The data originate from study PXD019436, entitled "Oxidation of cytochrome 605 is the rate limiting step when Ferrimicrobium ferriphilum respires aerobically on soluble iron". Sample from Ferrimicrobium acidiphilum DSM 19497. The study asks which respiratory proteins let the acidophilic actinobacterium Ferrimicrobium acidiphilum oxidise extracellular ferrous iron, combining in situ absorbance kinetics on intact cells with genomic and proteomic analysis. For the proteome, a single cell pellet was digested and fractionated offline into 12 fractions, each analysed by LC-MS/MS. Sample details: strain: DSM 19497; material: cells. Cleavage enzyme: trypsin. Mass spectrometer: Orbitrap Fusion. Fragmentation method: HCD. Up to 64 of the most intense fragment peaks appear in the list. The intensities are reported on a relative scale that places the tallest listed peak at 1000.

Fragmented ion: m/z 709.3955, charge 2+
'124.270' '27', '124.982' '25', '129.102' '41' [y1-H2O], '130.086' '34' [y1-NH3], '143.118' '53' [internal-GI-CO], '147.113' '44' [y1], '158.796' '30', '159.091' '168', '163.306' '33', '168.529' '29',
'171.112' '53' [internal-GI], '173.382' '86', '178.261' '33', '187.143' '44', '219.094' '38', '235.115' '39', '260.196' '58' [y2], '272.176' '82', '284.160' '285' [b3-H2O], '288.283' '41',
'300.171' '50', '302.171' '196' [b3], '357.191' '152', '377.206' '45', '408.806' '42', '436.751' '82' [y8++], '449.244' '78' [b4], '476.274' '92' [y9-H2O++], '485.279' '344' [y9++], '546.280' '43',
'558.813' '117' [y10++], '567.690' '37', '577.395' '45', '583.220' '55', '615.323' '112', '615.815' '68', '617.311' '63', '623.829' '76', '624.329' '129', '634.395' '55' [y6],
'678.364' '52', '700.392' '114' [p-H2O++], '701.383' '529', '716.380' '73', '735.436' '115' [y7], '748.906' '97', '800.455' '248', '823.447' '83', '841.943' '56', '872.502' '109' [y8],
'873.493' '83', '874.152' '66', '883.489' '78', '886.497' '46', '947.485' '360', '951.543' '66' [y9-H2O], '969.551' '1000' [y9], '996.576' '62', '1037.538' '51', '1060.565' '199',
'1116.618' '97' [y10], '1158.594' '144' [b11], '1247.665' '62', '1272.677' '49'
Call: TSLFPHTFGGIIK
Est. probability: 0.99
Mods: none
Error: -0.1 ppm
Matched intensity: 46%
Protein's organism: Ferrimicrobium acidiphilum
Precursor neutral mass: 1416.776 Da
Order not fixed by the main ion series: T1-L3, F8-I11